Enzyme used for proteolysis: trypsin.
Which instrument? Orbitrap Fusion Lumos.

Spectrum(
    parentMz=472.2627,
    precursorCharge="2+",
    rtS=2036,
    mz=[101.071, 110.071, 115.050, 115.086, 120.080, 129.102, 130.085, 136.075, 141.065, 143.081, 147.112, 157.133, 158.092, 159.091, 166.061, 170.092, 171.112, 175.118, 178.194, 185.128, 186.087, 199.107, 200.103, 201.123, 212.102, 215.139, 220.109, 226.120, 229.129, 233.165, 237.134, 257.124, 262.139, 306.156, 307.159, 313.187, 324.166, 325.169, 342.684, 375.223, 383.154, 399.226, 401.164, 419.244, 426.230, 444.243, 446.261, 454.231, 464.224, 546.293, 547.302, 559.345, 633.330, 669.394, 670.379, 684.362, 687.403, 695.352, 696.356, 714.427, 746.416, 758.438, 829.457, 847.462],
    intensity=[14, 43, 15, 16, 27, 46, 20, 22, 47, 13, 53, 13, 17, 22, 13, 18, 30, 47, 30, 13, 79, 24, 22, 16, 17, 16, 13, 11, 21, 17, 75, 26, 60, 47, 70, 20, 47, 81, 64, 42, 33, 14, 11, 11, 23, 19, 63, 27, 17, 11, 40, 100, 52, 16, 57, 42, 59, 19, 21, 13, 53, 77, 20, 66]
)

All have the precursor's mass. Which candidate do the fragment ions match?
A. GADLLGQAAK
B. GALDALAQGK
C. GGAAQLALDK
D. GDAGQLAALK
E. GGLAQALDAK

Choice C, GGAAQLALDK.

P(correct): 0.99
Ion assignments:
559.345	y5
186.087	b3
758.438	y7
446.261	y4
262.139	y2
687.403	y6
670.379	y6-NH3
147.112	y1
129.102	y1-H2O
375.223	y3
257.124	b4
200.103	internal GAA
229.129	a4
313.187	internal AQL
130.085	y1-NH3
158.092	a3
669.394	y6-H2O
115.050	b2
101.071	imm. Q